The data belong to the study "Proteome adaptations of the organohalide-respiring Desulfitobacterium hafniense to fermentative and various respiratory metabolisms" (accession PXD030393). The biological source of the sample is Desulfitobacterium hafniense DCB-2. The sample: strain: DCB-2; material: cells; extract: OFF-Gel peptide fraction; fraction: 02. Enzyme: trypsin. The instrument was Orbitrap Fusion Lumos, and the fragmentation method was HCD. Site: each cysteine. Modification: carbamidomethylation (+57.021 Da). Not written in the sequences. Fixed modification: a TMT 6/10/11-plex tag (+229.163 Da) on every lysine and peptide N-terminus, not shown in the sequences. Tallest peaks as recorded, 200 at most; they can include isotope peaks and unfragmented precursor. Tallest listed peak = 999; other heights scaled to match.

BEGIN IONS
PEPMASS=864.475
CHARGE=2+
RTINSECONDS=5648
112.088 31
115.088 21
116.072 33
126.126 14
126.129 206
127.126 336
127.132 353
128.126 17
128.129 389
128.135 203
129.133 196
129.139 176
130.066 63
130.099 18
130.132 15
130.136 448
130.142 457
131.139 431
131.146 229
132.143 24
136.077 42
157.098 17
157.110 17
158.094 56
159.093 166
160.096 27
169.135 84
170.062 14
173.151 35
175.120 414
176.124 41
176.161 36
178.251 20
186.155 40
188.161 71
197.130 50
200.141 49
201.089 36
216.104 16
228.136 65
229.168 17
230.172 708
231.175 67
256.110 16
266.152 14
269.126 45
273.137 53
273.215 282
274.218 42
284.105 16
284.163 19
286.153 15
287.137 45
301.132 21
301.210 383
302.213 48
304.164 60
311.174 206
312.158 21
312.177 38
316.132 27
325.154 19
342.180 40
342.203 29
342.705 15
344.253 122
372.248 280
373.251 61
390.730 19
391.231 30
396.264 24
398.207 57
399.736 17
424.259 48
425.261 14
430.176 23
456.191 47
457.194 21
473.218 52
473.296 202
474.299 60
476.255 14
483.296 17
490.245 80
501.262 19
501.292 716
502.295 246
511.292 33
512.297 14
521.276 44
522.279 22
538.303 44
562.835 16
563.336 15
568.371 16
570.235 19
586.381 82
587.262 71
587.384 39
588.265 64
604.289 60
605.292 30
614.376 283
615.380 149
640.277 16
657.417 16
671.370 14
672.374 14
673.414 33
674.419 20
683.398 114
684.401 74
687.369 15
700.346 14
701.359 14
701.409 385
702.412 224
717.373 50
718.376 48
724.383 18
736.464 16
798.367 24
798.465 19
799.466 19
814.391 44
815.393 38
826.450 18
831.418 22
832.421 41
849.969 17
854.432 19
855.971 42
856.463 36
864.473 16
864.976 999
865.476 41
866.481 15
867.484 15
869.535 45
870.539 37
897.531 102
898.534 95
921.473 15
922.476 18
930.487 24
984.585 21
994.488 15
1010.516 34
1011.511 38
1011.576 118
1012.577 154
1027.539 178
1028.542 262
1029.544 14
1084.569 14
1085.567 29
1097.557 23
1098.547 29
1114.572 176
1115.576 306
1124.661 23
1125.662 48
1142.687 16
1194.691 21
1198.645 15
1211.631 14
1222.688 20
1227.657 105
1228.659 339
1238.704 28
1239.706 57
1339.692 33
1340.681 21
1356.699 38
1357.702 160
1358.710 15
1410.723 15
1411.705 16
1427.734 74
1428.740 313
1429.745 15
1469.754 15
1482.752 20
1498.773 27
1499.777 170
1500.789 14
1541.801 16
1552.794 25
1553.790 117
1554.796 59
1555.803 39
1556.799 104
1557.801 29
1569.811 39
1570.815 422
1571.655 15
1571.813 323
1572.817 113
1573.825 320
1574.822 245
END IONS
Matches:
#1 AAEISPVNLNWER 99%
Calculated monoisotopic mass: 1726.9205 Da | Bonds covered: 12 of 12 | Protein: DUF3893 domain-containing protein (Dhaf_0647, B8FVS6) | Stretches of unproven order: none
Marked peaks: 112.09 imm(R-NH3), 126.13 tag reporter, 126.13 tag reporter, 127.13 tag reporter, 127.13 tag reporter, 128.13 tag reporter, 128.13 tag reporter, 128.14 tag reporter, 129.13 tag reporter, 129.14 tag reporter, 130.13 tag reporter, 130.14 tag reporter, 130.14 tag reporter, 131.14 tag reporter, 131.15 tag reporter, 132.14 tag reporter 13C, 157.11 y1-H2O, 158.09 y1-NH3, 159.09 imm(W), 160.10 imm(W) 13C, 169.14 internal-PV-CO, 175.12 y1, 176.12 y1 13C, 197.13 internal-PV, 200.14 internal-NL-CO, 201.09 internal-AE, 228.14 internal-NL, 230.17 cleaved tag, 231.18 cleaved tag 13C, 266.15 internal-SPV-H2O, 273.14 internal-NW-CO, 273.22 a1, 274.22 a1 13C, 284.16 internal-SPV, 286.15 y2-H2O, 287.14 y2-NH3, 301.13 internal-NW, 301.21 b1, 302.21 b1 13C, 304.16 y2, 311.17 internal-PVN, 312.18 internal-PVN 13C, 316.13 internal-WE, 342.18 internal-NLN, 344.25 a2, 372.25 b2, 373.25 b2 13C, 398.21 internal-SPVN, 424.26 internal-PVNL, 425.26 internal-PVNL 13C, 430.18 internal-NWE, 473.22 y3-NH3, 473.30 a3, 474.30 a3 13C, 490.25 y3, 501.29 b3, 502.30 b3 13C, 538.30 internal-PVNLN, 586.38 a4, 587.26 y4-NH3, 587.38 a4 13C, 604.29 y4, 605.29 y4 13C, 614.38 b4, 615.38 b4 13C, 673.41 a5, 674.42 a5 13C, 683.40 b5-H2O, 684.40 b5-H2O 13C, 700.35 y5-NH3, 701.41 b5, 702.41 b5 13C, 717.37 y5, 724.38 internal-PVNLNW, 798.47 b6, 799.47 b6 13C, 814.39 y6-NH3, 815.39 y6-NH3 13C, 831.42 y6, 864.47 p^2, 869.54 a7, 870.54 a7 13C, 897.53 b7, 898.53 b7 13C, 930.49 y7, 1010.52 y8-NH3, 1011.51 y8-NH3 13C, 1011.58 b8, 1027.54 y8, 1114.57 y9, 1124.66 b9, 1227.66 y10, 1238.70 b10, 1356.70 y11, 1410.72 y12-NH3, 1427.73 y12